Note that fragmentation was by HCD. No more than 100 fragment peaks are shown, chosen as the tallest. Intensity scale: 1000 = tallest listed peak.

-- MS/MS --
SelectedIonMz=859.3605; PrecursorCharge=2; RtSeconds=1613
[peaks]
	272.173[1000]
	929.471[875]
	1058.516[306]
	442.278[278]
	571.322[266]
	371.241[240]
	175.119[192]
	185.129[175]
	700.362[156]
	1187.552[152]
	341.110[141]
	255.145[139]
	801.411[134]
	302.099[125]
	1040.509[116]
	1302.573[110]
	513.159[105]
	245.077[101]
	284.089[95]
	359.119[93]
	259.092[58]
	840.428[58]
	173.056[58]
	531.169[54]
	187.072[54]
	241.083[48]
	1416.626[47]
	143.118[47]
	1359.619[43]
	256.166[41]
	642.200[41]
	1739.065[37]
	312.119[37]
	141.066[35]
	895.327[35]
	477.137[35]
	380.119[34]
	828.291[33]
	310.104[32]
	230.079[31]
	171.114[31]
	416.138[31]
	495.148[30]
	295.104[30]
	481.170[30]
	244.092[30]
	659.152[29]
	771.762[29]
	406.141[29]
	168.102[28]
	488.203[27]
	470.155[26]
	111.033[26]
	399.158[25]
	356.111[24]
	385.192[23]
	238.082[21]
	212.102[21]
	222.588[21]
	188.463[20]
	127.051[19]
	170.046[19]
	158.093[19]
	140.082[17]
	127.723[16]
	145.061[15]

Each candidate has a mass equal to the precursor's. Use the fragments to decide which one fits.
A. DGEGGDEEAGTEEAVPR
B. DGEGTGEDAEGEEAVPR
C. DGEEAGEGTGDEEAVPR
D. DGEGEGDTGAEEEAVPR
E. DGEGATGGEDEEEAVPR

A fits best.

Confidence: 0.99
Annotated peaks: 143.118: internal AV-CO; 145.061: a2+; 158.093: y1-NH3+; 171.114: internal AV; 173.056: b2+; 175.119: y1+; 187.072: internal GE; 230.079: internal GGD; 241.083: internal EE-H2O; 244.092: internal GEG; 245.077: internal DE; 255.145: y2-NH3+; 259.092: internal EE; 272.173: y2+; 284.089: b3-H2O+; 302.099: b3+; 341.110: b4-H2O+; 359.119: b4+; 371.241: y3+; 416.138: b5+; 442.278: y4+; 513.159: b6-H2O+; 531.169: b6+; 571.322: y5+; 642.200: b7-H2O+; 700.362: y6+; 801.411: y7+; 840.428: y8-H2O+; 929.471: y9+; 1040.509: y10-H2O+; 1058.516: y10+; 1187.552: y11+; 1302.573: y12+; 1416.626: y14+